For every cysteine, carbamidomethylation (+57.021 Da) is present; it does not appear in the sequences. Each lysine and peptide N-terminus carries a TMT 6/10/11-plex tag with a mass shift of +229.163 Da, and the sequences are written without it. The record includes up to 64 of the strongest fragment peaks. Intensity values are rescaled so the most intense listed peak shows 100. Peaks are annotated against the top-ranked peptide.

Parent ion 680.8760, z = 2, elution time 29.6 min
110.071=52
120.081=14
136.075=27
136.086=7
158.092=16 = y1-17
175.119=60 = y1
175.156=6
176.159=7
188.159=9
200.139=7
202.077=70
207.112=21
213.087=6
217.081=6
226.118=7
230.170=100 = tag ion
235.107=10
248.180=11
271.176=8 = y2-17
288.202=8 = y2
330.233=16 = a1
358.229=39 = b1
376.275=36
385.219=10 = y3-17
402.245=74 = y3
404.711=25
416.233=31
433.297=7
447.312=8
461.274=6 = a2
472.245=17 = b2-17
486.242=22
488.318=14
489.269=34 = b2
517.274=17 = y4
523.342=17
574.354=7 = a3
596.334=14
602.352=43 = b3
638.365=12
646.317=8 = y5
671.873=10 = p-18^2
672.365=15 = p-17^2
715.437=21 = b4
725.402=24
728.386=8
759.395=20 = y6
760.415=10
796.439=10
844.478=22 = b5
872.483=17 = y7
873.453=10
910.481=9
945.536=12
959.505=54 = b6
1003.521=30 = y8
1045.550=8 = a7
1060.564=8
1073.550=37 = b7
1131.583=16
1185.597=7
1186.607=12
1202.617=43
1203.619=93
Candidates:
* QMILEDNIR: 99%
Mass error: -0.6 ppm
Backbone bonds with an ion: 8 of 8
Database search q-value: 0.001
From protein: Polyribonucleotide nucleotidyltransferase (pnp, A0A411DQJ8)
Observed mass: 1359.737 Da
Order not shown by the fragments: none

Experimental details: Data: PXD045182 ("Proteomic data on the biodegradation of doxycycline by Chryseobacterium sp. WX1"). Sample: Chryseobacterium sp. P567. Recorded for this sample: strain: WX1; material: cells; time: 24 h; medium: doxycycline degradation medium. Enzyme used for proteolysis: trypsin. Instrument: Orbitrap Exploris 480; fragmentation: HCD.